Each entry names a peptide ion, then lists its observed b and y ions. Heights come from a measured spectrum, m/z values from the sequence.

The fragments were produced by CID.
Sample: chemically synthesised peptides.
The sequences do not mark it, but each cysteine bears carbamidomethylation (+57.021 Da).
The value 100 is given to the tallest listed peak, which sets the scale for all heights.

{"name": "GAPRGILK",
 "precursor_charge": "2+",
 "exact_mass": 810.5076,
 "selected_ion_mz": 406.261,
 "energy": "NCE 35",
 "ms2": [[129.066,18,"b2"],[147.113,22,"y1"],[220.124,1,"b5^2+"],[226.119,1,"b3"],[260.197,12,"y2"],[276.666,1,"b6^2+"],[293.705,1,"y5^2+"],[333.208,13,"b7^2+"],[342.232,74,"y6^2+"],[373.281,2,"y3"],[377.750,17,"y7^2+"],[382.220,5,"b4"],[430.302,4,"y4"],[439.241,1,"b5"],[552.325,34,"b6"],[586.404,1,"y5"],[665.409,100,"b7"],[683.456,30,"y6"],[754.493,1,"y7"]]}

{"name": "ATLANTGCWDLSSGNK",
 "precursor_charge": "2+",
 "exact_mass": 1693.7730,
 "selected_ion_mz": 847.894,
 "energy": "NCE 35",
 "ms2": [[261.156,2,"y2"],[286.176,4,"b3"],[318.177,8,"y3"],[357.213,12,"b4"],[405.209,21,"y4"],[471.256,8,"b5"],[492.241,50,"y5"],[533.735,1,"y9^2+"],[562.245,1,"y10^2+"],[572.304,10,"b6"],[605.325,26,"y6"],[612.769,10,"y11^2+"],[629.325,3,"b7"],[669.791,9,"y12^2+"],[705.309,28,"y13^2+"],[720.352,31,"y7"],[761.851,54,"y14^2+"],[789.356,6,"b8"],[812.375,5,"y15^2+"],[906.432,32,"y8"],[975.435,4,"b9"],[1066.462,28,"y9"],[1090.462,16,"b10"],[1123.484,100,"y10"],[1203.546,18,"b11"],[1224.531,55,"y11"],[1290.578,9,"b12"],[1338.574,60,"y12"],[1377.610,4,"b13"],[1409.611,18,"y13"],[1434.632,2,"b14"],[1522.695,2,"y14"],[1548.675,6,"b15"]]}

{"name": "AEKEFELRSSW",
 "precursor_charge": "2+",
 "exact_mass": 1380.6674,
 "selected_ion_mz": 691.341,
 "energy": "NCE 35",
 "ms2": [[201.087,1,"b2"],[205.097,3,"y1"],[292.129,2,"y2"],[303.150,1,"b5^2+"],[329.182,5,"b3"],[379.161,2,"y3"],[389.198,1,"y6^2+"],[424.213,1,"b7^2+"],[458.225,24,"b4"],[462.732,1,"y7^2+"],[502.264,5,"b8^2+"],[527.254,1,"y8^2+"],[535.262,22,"y4"],[545.780,3,"b9^2+"],[589.296,25,"b10^2+"],[591.301,100,"y9^2+"],[605.293,9,"b5"],[648.346,37,"y5"],[655.822,9,"y10^2+"],[734.336,11,"b6"],[777.389,26,"y6"],[847.420,8,"b7"],[924.457,67,"y7"],[1003.521,11,"b8"],[1053.500,50,"y8"],[1090.553,4,"b9"],[1177.585,5,"b10"],[1181.595,6,"y9"],[1310.638,1,"y10"]]}

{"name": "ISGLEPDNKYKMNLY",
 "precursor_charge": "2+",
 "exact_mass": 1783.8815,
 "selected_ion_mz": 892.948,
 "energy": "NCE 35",
 "ms2": [[258.145,2,"b3"],[295.165,2,"y2"],[371.229,4,"b4"],[409.208,3,"y3"],[480.255,1,"y7^2+"],[500.271,23,"b5"],[537.276,2,"y8^2+"],[540.249,4,"y4"],[559.280,1,"b10^2+"],[594.790,2,"y9^2+"],[597.324,3,"b6"],[623.327,2,"b11^2+"],[643.316,17,"y10^2+"],[668.344,11,"y5"],[688.848,5,"b12^2+"],[707.837,3,"y11^2+"],[712.351,12,"b7"],[745.869,30,"b13^2+"],[764.379,5,"y12^2+"],[792.890,39,"y13^2+"],[802.411,100,"b14^2+"],[826.394,3,"b8"],[831.407,12,"y6"],[836.406,18,"y14^2+"],[954.489,6,"b9"],[959.502,4,"y7"],[1073.545,18,"y8"],[1117.552,11,"b10"],[1188.572,3,"y9"],[1245.647,18,"b11"],[1285.625,83,"y10"],[1376.688,9,"b12"],[1414.667,5,"y11"],[1490.731,1,"b13"],[1527.751,1,"y12"],[1584.773,1,"y13"]]}

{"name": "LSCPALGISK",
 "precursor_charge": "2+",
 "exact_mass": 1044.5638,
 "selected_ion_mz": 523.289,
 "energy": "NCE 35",
 "ms2": [[201.123,6,"b2"],[234.145,5,"y2"],[343.216,36,"y7^2+"],[347.229,1,"y3"],[361.154,10,"b3"],[404.250,8,"y4"],[423.231,100,"y8^2+"],[458.207,1,"b4"],[466.747,6,"y9^2+"],[517.334,2,"y5"],[529.244,1,"b5"],[588.372,2,"y6"],[642.328,3,"b6"],[685.424,81,"y7"],[699.349,1,"b7"],[812.433,5,"b8"],[845.455,24,"y8"],[899.466,1,"b9"],[932.487,5,"y9"]]}

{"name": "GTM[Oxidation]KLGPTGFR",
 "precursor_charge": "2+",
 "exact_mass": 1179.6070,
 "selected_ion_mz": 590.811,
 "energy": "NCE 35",
 "ms2": [[175.119,3,"y1"],[274.149,1,"b5^2+"],[289.158,1,"y5^2+"],[306.112,7,"b3"],[322.187,2,"y2"],[374.211,2,"y7^2+"],[379.209,5,"y3"],[401.710,1,"b8^2+"],[430.221,1,"b9^2+"],[434.207,12,"b4"],[438.259,6,"y8^2+"],[480.257,6,"y4"],[511.776,20,"y9^2+"],[547.291,33,"b5"],[562.300,10,"y10^2+"],[577.309,24,"y5"],[604.312,6,"b6"],[634.331,100,"y6"],[701.365,1,"b7"],[747.415,59,"y7"],[802.413,3,"b8"],[859.434,1,"b9"],[875.510,15,"y8"],[1006.503,3,"b10"],[1022.545,1,"y9"],[1123.593,1,"y10"]]}

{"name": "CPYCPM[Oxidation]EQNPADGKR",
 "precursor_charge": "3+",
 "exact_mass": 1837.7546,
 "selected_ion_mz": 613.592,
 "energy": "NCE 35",
 "ms2": [[175.119,2,"y1"],[258.091,6,"b2"],[303.214,2,"y2"],[322.180,18,"y6^2+"],[360.235,26,"y3"],[379.201,11,"y7^2+"],[421.154,24,"b3"],[443.230,11,"y8^2+"],[475.262,15,"y4"],[507.752,100,"y9^2+"],[546.299,56,"y5"],[581.185,61,"b4"],[581.269,61,"y10^2+"],[629.796,88,"y11^2+"],[643.352,61,"y6"],[709.811,49,"y12^2+"],[757.395,26,"y7"],[791.343,72,"y13^2+"],[825.273,31,"b6"],[839.869,13,"y14^2+"],[885.454,8,"y8"],[954.315,24,"b7"],[1014.496,10,"y9"],[1082.374,7,"b8"],[1161.532,1,"y10"],[1196.417,5,"b9"],[1258.584,1,"y11"],[1364.507,1,"b11"]]}

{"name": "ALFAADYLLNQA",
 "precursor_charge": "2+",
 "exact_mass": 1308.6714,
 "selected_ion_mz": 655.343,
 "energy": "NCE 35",
 "ms2": [[185.128,1,"b2"],[218.114,5,"y2"],[332.156,43,"y3"],[332.197,43,"b3"],[403.234,13,"b4"],[445.241,24,"y4"],[474.271,41,"b5"],[558.325,42,"y5"],[589.298,33,"b6"],[721.388,25,"y6"],[752.361,50,"b7"],[836.415,42,"y7"],[865.445,52,"b8"],[907.452,14,"y8"],[978.489,100,"y9"],[978.529,100,"b9"],[1092.572,16,"b10"],[1125.557,3,"y10"],[1220.631,1,"b11"],[1238.642,1,"y11"]]}

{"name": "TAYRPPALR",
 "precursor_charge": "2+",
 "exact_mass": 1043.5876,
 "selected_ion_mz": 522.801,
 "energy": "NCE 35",
 "ms2": [[173.092,4,"b2"],[175.119,23,"y1"],[228.650,1,"y4^2+"],[246.632,1,"b4^2+"],[277.176,7,"y5^2+"],[288.203,2,"y2"],[295.158,1,"b5^2+"],[336.155,3,"b3"],[355.227,3,"y6^2+"],[359.240,2,"y3"],[379.203,3,"b7^2+"],[435.745,4,"b8^2+"],[436.759,7,"y7^2+"],[456.293,8,"y4"],[472.277,6,"y8^2+"],[492.257,53,"b4"],[553.346,100,"y5"],[589.309,1,"b5"],[686.362,1,"b6"],[709.447,1,"y6"],[757.399,12,"b7"],[870.483,42,"b8"],[872.510,1,"y7"],[943.547,1,"y8"]]}

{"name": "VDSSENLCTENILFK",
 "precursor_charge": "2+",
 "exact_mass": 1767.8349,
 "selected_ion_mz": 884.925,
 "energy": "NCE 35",
 "ms2": [[294.181,21,"y2"],[302.135,1,"b3"],[389.167,1,"b4"],[407.265,43,"y3"],[432.745,1,"y7^2+"],[518.209,4,"b5"],[520.349,9,"y4"],[569.302,2,"y9^2+"],[626.324,1,"y10^2+"],[632.252,7,"b6"],[634.392,20,"y5"],[734.361,3,"y12^2+"],[745.336,28,"b7"],[763.435,13,"y6"],[777.877,17,"y13^2+"],[835.391,3,"y14^2+"],[864.483,34,"y7"],[905.367,7,"b8"],[1006.415,6,"b9"],[1024.513,100,"y8"],[1135.457,9,"b10"],[1137.597,30,"y9"],[1249.500,6,"b11"],[1251.640,34,"y10"],[1362.584,42,"b12"],[1380.683,7,"y11"],[1467.715,4,"y12"],[1475.668,30,"b13"],[1554.747,1,"y13"],[1622.737,9,"b14"]]}

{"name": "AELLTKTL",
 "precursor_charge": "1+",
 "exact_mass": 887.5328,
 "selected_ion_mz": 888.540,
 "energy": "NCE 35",
 "ms2": [[314.171,15,"b3"],[361.245,10,"y3"],[427.255,13,"b4"],[462.292,14,"y4"],[528.303,38,"b5"],[575.376,7,"y5"],[656.398,25,"b6"],[688.460,22,"y6"],[757.445,100,"b7"],[817.503,1,"y7"]]}

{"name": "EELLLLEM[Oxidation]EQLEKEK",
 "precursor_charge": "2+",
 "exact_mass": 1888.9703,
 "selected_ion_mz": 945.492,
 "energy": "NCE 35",
 "ms2": [[276.155,3,"y2"],[372.177,20,"b3"],[404.250,21,"y3"],[452.243,1,"y7^2+"],[485.261,21,"b4"],[525.760,3,"y8^2+"],[533.293,16,"y4"],[590.282,2,"y9^2+"],[598.345,16,"b5"],[646.377,28,"y5"],[703.366,19,"y11^2+"],[711.429,16,"b6"],[759.908,34,"y12^2+"],[774.436,21,"y6"],[816.450,35,"y13^2+"],[840.471,14,"b7"],[872.440,6,"b14^2+"],[880.971,10,"y14^2+"],[903.478,33,"y7"],[987.507,11,"b8"],[1050.514,46,"y8"],[1116.549,15,"b9"],[1179.556,90,"y9"],[1244.608,15,"b10"],[1292.640,100,"y10"],[1357.692,15,"b11"],[1405.724,49,"y11"],[1486.734,19,"b12"],[1518.808,7,"y12"],[1614.829,4,"b13"],[1631.892,1,"y13"],[1743.872,13,"b14"],[1760.935,1,"y14"]]}